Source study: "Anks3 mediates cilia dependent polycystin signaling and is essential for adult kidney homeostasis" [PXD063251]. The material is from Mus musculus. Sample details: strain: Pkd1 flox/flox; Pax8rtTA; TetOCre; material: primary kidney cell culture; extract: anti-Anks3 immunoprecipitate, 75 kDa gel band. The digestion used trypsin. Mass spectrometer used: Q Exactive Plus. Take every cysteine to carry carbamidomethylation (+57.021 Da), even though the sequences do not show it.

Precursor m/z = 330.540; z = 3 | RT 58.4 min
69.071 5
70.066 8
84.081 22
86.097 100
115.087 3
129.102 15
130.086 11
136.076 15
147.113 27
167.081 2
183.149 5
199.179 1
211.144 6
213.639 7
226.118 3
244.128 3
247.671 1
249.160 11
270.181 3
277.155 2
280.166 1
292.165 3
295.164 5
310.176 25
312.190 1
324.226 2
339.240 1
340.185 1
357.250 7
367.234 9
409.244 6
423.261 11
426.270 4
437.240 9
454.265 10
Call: DKPLIIYK
Confidence in the match: 99%
Not ruled out: n/a
Modifications: none; Calculated monoisotopic mass: 988.5957 Da; Bonds covered: 5 of 7; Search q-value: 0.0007; From protein: Scinderin (Scin, Q60604); Protein positions: 488-495; Organism: Mus musculus; Neutral mass: 988.598 Da; Order not fixed by the main ion series: D1-K2, P3-L4
Explained peaks: imm(L/I) (86.097) | y_1 (147.113) | y_2 (310.176) | imm(K-NH3) (84.081) | y_1-H2O (129.102) | imm(Y) (136.076) | y_1-NH3 (130.086) | internal IY-CO (249.160) | y_3 (423.261) | b_4 (454.265) | b_4-NH3 (437.240) | imm(P) (70.066) | internal PL (211.144) | internal PL-CO (183.149) | a_4 (426.270) | y_2-H2O (292.165) | b_2-H2O (226.118) | b_2 (244.128) | internal PLI (324.226) | internal IY (277.155) | internal KPL (339.240)